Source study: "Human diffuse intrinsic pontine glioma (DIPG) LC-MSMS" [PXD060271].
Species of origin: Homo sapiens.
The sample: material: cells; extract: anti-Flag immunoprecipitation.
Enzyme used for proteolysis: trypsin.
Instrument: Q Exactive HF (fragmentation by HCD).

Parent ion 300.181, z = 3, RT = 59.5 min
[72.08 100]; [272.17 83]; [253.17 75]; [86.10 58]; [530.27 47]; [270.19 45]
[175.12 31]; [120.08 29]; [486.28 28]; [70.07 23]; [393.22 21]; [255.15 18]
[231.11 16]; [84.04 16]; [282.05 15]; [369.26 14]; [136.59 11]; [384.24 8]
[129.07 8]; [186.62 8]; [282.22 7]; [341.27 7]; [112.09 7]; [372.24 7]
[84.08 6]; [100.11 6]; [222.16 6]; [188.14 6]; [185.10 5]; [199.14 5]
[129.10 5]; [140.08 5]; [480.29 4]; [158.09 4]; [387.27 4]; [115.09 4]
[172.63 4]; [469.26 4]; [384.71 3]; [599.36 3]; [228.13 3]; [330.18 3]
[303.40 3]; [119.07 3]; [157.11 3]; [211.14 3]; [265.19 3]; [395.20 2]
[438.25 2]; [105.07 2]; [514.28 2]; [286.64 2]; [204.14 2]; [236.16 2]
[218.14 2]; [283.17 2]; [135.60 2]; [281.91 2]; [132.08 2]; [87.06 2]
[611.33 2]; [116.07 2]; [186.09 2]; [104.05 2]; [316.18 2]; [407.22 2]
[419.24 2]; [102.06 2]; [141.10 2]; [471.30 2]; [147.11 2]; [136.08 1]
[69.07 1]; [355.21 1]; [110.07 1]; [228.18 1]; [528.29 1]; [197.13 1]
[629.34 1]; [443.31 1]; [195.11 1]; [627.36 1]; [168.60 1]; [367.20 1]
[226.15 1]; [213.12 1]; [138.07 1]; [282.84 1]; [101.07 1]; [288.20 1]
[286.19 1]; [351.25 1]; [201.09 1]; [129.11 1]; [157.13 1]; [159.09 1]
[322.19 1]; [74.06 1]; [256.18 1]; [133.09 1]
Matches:
* RIVSGNPR (favoured)
Interpreted peaks: 70.07 (immonium P) | 72.08 (immonium V) | 86.10 (immonium L/I) | 87.06 (immonium N) | 112.09 (immonium R-NH3) | 129.11 (a1) | 135.60 (b2²⁺) | 136.59 (y2²⁺) | 157.11 (y1-H2O) | 158.09 (y1-NH3) | 175.12 (y1) | 253.17 (b2-NH3) | 255.15 (y2-NH3) | 270.19 (b2) | 272.17 (y2) | 341.27 (a3) | 351.25 (b3-H2O) | 369.26 (b3) | 530.27 (y5) | 599.36 (a6) | 611.33 (y6-H2O) | 627.36 (b6) | 629.34 (y6)